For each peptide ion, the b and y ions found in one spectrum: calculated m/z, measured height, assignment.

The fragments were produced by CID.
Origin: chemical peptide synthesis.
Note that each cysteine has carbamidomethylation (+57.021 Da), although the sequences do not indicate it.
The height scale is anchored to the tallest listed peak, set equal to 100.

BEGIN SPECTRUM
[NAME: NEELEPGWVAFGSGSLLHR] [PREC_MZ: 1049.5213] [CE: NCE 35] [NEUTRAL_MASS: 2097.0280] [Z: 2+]
Peak, Product m/z, norm. int. [%], ion
1, 312.178, 2, y_2+
2, 373.135, 10, b_3+
3, 425.262, 5, y_3+
4, 486.219, 7, b_4+
5, 487.264, 3, y_9++
6, 538.346, 2, y_4+
7, 615.262, 11, b_5+
8, 625.378, 4, y_5+
9, 682.399, 8, y_6+
10, 693.867, 2, y_13++
11, 742.394, 46, y_14++
12, 769.336, 8, b_7+
13, 806.915, 6, y_15++
14, 826.453, 29, y_8+
15, 863.457, 8, y_16++
16, 927.979, 13, y_17++
17, 955.416, 12, b_8+
18, 973.521, 23, y_9+
19, 992.500, 3, y_18++
20, 1044.558, 11, y_10+
21, 1125.521, 6, b_10+
22, 1143.627, 27, y_11+
23, 1272.589, 5, b_11+
24, 1329.611, 6, b_12+
25, 1386.728, 5, y_13+
26, 1416.643, 2, b_13+
27, 1483.781, 100, y_14+
28, 1612.823, 8, y_15+
29, 1725.907, 2, y_16+
30, 1786.865, 2, b_17+
31, 1923.924, 3, b_18+
END SPECTRUM

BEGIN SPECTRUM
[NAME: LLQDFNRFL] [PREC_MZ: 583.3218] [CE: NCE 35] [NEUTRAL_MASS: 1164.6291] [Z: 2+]
Peak, Product m/z, norm. int. [%], ion
1, 227.175, 4, b_2+
2, 279.170, 6, y_2+
3, 355.234, 13, b_3+
4, 406.208, 2, y_6++
5, 435.271, 10, y_3+
6, 444.240, 8, b_7++
7, 470.261, 100, b_4+
8, 517.775, 94, b_8++
9, 526.780, 56, y_8++
10, 549.314, 8, y_4+
11, 696.383, 5, y_5+
12, 731.372, 4, b_6+
13, 811.410, 15, y_6+
14, 887.473, 3, b_7+
15, 939.468, 10, y_7+
16, 1034.542, 12, b_8+
17, 1052.552, 1, y_8+
END SPECTRUM

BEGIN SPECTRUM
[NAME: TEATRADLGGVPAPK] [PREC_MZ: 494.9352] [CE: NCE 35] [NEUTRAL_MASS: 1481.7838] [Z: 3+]
Peak, Product m/z, norm. int. [%], ion
1, 231.098, 11, b_2+
2, 302.135, 1, b_3+
3, 369.729, 2, y_8++
4, 373.177, 3, b_7++
5, 412.255, 9, y_4+
6, 429.719, 5, b_8++
7, 458.230, 3, b_9++
8, 486.741, 2, b_10++
9, 536.275, 3, b_11++
10, 540.812, 1, y_11++
11, 568.345, 4, y_6+
12, 591.336, 9, y_12++
13, 625.367, 10, y_7+
14, 626.854, 100, y_13++
15, 691.375, 4, y_14++
16, 738.451, 1, y_8+
17, 745.348, 2, b_7+
END SPECTRUM

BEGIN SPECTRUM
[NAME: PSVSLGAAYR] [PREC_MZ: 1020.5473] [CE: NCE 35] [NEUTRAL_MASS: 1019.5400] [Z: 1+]
Peak, Product m/z, norm. int. [%], ion
1, 371.193, 32, b_4+
2, 409.219, 27, y_3+
3, 480.257, 32, y_4+
4, 484.277, 23, b_5+
5, 537.278, 50, y_5+
6, 541.298, 23, b_6+
7, 612.335, 5, b_7+
8, 650.362, 86, y_6+
9, 683.372, 86, b_8+
10, 737.394, 73, y_7+
11, 836.462, 77, y_8+
12, 846.436, 91, b_9+
13, 923.495, 100, y_9+
END SPECTRUM

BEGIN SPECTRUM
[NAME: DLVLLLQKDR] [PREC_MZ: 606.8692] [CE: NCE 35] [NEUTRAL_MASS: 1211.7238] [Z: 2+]
Peak, Product m/z, norm. int. [%], ion
1, 175.119, 8, y_1+
2, 229.118, 36, b_2+
3, 290.146, 13, y_2+
4, 328.187, 52, b_3+
5, 330.195, 2, y_5++
6, 386.737, 9, y_6++
7, 418.241, 21, y_3+
8, 441.271, 36, b_4+
9, 443.279, 34, y_7++
10, 492.814, 56, y_8++
11, 546.299, 53, y_4+
12, 549.356, 43, y_9++
13, 554.355, 35, b_5+
14, 659.383, 100, y_5+
15, 667.439, 13, b_6+
16, 772.468, 88, y_6+
17, 795.497, 3, b_7+
18, 885.552, 78, y_7+
19, 923.592, 2, b_8+
20, 984.620, 13, y_8+
21, 1038.619, 38, b_9+
END SPECTRUM

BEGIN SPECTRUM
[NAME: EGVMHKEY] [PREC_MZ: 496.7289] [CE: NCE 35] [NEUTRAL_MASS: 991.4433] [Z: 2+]
Peak, Product m/z, norm. int. [%], ion
1, 182.081, 19, y_1+
2, 187.071, 8, b_2+
3, 286.140, 11, b_3+
4, 288.642, 2, y_4++
5, 311.124, 4, y_2+
6, 341.671, 5, b_6++
7, 354.163, 12, y_5++
8, 403.697, 10, y_6++
9, 406.192, 100, b_7++
10, 417.180, 2, b_4+
11, 432.208, 57, y_7++
12, 439.219, 25, y_3+
13, 554.239, 11, b_5+
14, 576.278, 36, y_4+
15, 682.334, 12, b_6+
16, 707.318, 31, y_5+
17, 806.387, 2, y_6+
18, 811.377, 21, b_7+
END SPECTRUM

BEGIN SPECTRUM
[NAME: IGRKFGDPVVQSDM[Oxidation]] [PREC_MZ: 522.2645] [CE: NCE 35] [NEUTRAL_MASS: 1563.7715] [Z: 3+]
Peak, Product m/z, norm. int. [%], ion
1, 166.053, 8, y_1+
2, 171.113, 12, b_2+
3, 281.080, 8, y_2+
4, 368.112, 17, y_3+
5, 387.716, 17, b_7++
6, 436.243, 4, b_8++
7, 455.309, 4, b_4+
8, 485.777, 33, b_9++
9, 496.171, 21, y_4+
10, 535.311, 42, b_10++
11, 595.239, 12, y_5+
12, 599.341, 67, b_11++
13, 619.790, 12, y_11++
14, 642.857, 33, b_12++
15, 700.370, 100, b_13++
16, 774.426, 8, b_7+
END SPECTRUM

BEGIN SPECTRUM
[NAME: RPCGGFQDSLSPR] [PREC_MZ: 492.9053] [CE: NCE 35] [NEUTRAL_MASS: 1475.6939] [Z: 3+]
Peak, Product m/z, norm. int. [%], ion
1, 175.119, 4, y_1+
2, 236.648, 1, y_4++
3, 254.161, 9, b_2+
4, 272.172, 12, y_2+
5, 280.164, 2, y_5++
6, 337.677, 15, y_6++
7, 359.204, 100, y_3+
8, 402.185, 98, b_7++
9, 414.192, 5, b_3+
10, 459.698, 36, b_8++
11, 471.213, 6, b_4+
12, 472.288, 41, y_4+
13, 475.241, 11, y_8++
14, 503.214, 33, b_9++
15, 503.751, 22, y_9++
16, 528.235, 7, b_5+
17, 559.320, 84, y_5+
18, 603.272, 21, b_11++
19, 612.277, 5, y_11++
20, 674.347, 44, y_6+
21, 675.303, 28, b_6+
22, 802.405, 2, y_7+
23, 803.362, 9, b_7+
24, 918.389, 2, b_8+
25, 1005.421, 2, b_9+
END SPECTRUM